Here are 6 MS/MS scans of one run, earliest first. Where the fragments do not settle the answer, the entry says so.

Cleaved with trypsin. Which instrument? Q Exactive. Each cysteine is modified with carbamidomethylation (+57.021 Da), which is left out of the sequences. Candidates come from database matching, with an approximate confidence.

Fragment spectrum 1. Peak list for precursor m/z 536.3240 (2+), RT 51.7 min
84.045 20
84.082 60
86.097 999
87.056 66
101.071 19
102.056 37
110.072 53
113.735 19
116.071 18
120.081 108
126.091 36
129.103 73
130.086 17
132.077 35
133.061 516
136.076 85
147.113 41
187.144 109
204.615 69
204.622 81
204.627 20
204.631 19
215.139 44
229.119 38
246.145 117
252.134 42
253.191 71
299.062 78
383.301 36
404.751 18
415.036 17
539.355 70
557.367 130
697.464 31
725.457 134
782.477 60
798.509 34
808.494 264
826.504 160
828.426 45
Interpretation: none found

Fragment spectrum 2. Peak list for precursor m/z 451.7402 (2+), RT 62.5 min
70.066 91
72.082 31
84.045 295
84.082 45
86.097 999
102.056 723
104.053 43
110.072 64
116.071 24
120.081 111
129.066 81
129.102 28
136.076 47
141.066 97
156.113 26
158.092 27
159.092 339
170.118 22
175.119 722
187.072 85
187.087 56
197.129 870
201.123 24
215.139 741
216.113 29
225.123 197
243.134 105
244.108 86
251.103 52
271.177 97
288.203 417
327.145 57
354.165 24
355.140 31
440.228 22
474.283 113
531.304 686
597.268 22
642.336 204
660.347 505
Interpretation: ELEGWIR, probability 90%
Assigned peaks: 84.05 [imm(E-H2O)] | 86.10 [imm(L/I)] | 102.06 [a1] | 158.09 [y1-NH3] | 159.09 [imm(W)] | 175.12 [y1] | 187.07 [int EG] | 215.14 [a2] | 216.11 [int GW-CO] | 225.12 [b2-H2O] | 243.13 [b2] | 244.11 [int GW] | 271.18 [y2-NH3] | 288.20 [y2] | 354.17 [b3-H2O] | 474.28 [y3] | 531.30 [y4] | 597.27 [b5-H2O] | 642.34 [y5-H2O] | 660.35 [y5]

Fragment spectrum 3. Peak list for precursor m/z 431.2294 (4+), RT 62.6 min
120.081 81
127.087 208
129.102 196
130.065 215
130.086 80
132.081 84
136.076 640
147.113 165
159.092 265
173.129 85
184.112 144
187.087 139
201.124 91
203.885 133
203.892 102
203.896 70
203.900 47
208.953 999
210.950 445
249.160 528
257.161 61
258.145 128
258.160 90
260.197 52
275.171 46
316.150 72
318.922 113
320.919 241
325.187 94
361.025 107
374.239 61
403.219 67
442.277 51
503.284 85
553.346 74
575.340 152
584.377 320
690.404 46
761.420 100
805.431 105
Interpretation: SLRPVHDWVEDLQK, probability 95%
Assigned peaks: 129.10 [y1-H2O] | 130.09 [y1-NH3] | 147.11 [y1] | 159.09 [imm(W)] | 173.13 [a2] | 201.12 [b2] | 257.16 [y2-H2O] | 258.15 [y2-NH3] | 275.17 [y2] | 403.22 [b7++] | 503.28 [y4] | 553.35 [b5] | 690.40 [b6] | 805.43 [b7]

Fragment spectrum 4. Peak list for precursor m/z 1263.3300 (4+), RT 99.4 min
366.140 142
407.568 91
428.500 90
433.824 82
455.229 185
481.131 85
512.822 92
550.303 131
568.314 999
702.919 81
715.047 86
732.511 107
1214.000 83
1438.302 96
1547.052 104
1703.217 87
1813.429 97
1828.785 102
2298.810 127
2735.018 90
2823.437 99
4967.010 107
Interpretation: none found

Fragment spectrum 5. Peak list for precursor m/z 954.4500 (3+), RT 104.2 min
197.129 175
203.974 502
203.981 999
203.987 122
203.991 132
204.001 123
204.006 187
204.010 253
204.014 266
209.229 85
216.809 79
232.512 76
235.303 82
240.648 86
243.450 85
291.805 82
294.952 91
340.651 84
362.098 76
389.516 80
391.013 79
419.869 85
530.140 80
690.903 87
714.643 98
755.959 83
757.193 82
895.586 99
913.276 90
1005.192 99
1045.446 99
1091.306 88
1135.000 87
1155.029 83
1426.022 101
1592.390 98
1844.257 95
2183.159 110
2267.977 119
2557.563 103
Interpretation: no reliable match

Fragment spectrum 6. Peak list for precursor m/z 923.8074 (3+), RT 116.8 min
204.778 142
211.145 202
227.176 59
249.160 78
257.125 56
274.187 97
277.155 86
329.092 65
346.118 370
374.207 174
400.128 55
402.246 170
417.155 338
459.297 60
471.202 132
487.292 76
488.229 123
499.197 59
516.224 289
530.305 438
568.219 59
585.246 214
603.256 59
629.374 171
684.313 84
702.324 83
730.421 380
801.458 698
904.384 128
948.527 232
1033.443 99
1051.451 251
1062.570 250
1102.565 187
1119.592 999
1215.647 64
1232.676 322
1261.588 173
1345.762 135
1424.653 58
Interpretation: not identified